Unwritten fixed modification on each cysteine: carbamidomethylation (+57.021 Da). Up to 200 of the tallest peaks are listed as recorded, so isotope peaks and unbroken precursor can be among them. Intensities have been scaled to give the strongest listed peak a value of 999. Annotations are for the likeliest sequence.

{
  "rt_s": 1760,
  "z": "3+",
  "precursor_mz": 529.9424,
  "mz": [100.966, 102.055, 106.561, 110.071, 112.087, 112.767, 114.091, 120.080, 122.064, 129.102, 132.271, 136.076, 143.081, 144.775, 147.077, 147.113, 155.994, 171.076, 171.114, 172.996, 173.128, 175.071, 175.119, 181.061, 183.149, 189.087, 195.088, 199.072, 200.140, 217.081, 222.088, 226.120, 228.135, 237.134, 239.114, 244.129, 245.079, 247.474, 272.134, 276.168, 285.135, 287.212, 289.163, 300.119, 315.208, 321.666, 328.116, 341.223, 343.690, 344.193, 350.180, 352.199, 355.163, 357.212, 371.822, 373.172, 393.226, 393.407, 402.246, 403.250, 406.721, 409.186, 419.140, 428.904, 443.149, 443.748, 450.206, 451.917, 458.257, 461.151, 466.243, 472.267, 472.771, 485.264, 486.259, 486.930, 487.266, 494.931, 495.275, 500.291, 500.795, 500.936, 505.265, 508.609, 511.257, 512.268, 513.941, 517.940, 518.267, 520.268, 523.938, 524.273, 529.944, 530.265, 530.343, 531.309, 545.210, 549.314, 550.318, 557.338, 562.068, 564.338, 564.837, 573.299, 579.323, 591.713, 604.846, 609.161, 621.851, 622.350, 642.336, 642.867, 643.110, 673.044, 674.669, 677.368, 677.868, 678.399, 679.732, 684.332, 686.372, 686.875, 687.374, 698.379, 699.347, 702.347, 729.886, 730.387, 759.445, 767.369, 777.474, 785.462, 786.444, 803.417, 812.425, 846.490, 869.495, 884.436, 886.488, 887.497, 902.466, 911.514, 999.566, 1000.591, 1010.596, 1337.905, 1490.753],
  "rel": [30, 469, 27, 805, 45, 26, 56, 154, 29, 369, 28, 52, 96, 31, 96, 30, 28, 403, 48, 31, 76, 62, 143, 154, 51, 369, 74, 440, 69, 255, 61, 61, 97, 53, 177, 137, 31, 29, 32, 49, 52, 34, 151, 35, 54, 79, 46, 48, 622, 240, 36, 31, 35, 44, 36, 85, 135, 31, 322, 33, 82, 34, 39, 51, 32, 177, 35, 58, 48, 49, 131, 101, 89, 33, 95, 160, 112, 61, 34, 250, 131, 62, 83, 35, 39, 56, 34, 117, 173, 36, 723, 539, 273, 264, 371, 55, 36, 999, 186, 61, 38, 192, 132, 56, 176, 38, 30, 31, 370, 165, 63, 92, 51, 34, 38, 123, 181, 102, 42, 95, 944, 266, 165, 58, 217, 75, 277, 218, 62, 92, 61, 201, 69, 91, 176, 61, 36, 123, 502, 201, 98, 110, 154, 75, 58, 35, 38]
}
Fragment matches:
y1 +R 175.12
y2 +N 289.16
y3 +I 402.25
y4 +F 549.31
y5 +H 686.37
y5^2 343.69
y6^2 +V 393.23
y7 +T 886.49
y7^2 443.75
y8 +I 999.57
y8^2 500.29
y9^2 +K 564.34
y10^2 +D 621.85
y12^2 +SE 729.89
y12^3 486.93
b2 +[+42.0106]-SS 217.08
b4 +ED 461.15
y2-NH3 272.13
y11-H2O^2 677.37
b2-H2O 199.07
b3-H2O 328.12
b8-H2O 884.44
a1 102.06
a2 189.09
prec-H2O^3 523.94
prec^3 529.94
IN-CO internal 200.14
IN internal 228.14
VH internal 237.13
DK internal 244.13
ED internal 245.08
HF internal 285.14
EDK-H2O internal 355.16
DKI internal 357.21
EDK internal 373.17
DKIT internal 458.26
EDKI internal 486.26
imm H 110.07
imm R-NH3 112.09
imm F 120.08
y5^2 M+1 344.19
y3 M+1 403.25
y12^3 M+1 487.27
y8^2 M+1 500.80
prec-H2O^3 M+1 524.27
y4 M+1 550.32
y9^2 M+1 564.84
y10^2 M+1 622.35
y11-H2O^2 M+1 677.87
y5 M+1 687.37
y12^2 M+1 730.39
y7 M+1 887.50
Plausible peptides:
#1 [+42.0106]-SSEDKITVHFINR [high]
Modified residues: acetylation on the N-terminus | Formula: C69H110N20O23 | Precursor mass error: +0.1 ppm | Intensity explained: 62% | Backbone bonds with an ion: 12 of 12 | Source protein: Adrenodoxin, mitochondrial (FDX1, P10109) | Neutral mass: 1586.805 Da | Order not shown by the fragments: none

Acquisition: Organism: Homo sapiens. The spectra were recorded with HCD fragmentation.